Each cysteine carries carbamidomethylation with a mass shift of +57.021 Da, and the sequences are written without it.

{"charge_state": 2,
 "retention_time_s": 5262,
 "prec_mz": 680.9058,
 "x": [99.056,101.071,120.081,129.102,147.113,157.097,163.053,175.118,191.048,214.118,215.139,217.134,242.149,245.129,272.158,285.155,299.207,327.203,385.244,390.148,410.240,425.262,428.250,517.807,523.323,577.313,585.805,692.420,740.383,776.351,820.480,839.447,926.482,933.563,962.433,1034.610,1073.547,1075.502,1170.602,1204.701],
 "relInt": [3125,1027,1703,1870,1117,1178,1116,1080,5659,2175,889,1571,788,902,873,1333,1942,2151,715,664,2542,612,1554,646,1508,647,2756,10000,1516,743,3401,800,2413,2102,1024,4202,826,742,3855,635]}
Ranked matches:
1. [Carbamyl]-IGITLQPVALHR (99%)
PTMs: carbamylation on the N-terminus
Monoisotopic mass: 1359.7987 Da
Error: -1.2 ppm
Explained intensity: 55%
Bonds covered: 8 of 11
Protein match: YEATS domain-containing protein 2 (YEATS2, Q9ULM3)
Stretches of unproven order: P7-A9, L10-H11
Interpreted peaks: y6 (692.420); y9 (1034.610); y7 (820.480); b4-H2O (410.240); b2 (214.118); b3 (327.203); y8 (933.563); a3 (299.207); a1 (129.102); b4 (428.250); b5-H2O (523.323); b1 (157.097); y1 (175.118); imm(Q) (101.071); int(IT) (215.139); int(GIT) (272.158); int(LQ) (242.149); int(GITL) (385.244); y9++ (517.807); y3 (425.262)

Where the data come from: The origin of the sample is Homo sapiens. Recorded for this sample: strain: U2OS; treatment: untreated; time: 0 h; extract: His10-SUMO-2 conjugate purification (denaturing). Protease for the digest: trypsin. The method of fragmentation was HCD.